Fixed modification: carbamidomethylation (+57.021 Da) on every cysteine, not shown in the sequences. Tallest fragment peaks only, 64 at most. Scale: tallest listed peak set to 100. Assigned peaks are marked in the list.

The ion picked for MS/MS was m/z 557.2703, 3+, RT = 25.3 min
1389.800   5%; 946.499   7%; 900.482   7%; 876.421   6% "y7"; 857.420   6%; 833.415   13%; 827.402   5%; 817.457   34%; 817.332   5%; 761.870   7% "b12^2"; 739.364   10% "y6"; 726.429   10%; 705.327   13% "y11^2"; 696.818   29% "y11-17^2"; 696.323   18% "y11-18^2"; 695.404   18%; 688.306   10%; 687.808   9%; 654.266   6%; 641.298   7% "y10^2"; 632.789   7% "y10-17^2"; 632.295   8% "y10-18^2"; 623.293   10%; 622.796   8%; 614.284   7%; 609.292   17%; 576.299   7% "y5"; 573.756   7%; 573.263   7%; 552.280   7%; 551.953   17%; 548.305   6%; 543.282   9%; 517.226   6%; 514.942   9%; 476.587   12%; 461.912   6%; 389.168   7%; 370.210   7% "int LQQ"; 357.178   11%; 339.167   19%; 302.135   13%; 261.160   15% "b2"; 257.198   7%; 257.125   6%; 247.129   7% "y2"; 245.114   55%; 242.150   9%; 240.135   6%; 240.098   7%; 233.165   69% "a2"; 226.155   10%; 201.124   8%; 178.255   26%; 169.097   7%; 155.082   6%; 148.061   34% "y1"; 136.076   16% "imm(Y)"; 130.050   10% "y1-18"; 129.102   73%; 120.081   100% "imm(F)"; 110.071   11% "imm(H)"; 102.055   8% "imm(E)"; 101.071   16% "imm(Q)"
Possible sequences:
  FLQQYNHYKSNVE (almost certain)
Modified residues: none
Elemental formula: C76H108N20O23
Calculated mass: 1668.7896 Da
Explained intensity: 43%
Cleavages seen: 7 of 12
Neutral mass: 1668.789 Da
Order not fixed by the main ion series: F1-L2, Q4-N6, K9-N11

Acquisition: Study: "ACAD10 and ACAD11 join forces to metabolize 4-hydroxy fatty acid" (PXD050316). Source species: Homo sapiens. Conditions of this sample: material: cell lysate affinity pull-down; extract: anti-HA pull-down. Proteolysis: Glu-C. Spectra were acquired by HCD fragmentation; the instrument was Orbitrap Fusion Lumos.